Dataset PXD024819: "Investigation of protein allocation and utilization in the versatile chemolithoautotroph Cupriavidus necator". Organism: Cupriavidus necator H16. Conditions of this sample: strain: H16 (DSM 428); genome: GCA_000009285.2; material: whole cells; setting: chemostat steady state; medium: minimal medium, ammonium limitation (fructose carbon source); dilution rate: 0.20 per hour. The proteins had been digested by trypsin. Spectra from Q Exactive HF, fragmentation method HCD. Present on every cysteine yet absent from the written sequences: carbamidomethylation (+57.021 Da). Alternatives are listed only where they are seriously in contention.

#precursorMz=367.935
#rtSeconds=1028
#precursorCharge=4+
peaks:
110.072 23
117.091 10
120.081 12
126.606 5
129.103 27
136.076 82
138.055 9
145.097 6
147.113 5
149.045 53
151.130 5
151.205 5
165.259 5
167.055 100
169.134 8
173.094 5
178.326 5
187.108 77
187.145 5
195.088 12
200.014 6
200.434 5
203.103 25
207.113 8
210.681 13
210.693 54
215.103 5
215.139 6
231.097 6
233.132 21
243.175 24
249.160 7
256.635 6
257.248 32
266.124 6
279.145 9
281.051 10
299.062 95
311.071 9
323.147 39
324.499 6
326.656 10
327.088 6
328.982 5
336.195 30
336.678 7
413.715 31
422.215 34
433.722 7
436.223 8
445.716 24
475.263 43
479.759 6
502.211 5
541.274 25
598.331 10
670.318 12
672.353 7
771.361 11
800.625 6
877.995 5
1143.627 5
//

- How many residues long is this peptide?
  Residues: 13.

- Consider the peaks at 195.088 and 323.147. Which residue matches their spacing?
  Peak-to-peak difference 128.059; matches glutamine (Q), residue mass 128.059.

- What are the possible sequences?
  GHQVYLTEAGHEK - very strong

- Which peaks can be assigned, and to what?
  imm(H) at 110.072, y1-H2O at 129.103, imm(Y) at 136.076, y1 at 147.113, b2 at 195.088, y3^2+ at 207.113, internal-AGH at 266.124, b3 at 323.147, y6-H2O^2+ at 326.656, b4 at 422.215, y8-H2O^2+ at 433.722, y5 at 541.274, y6 at 670.318, y7 at 771.361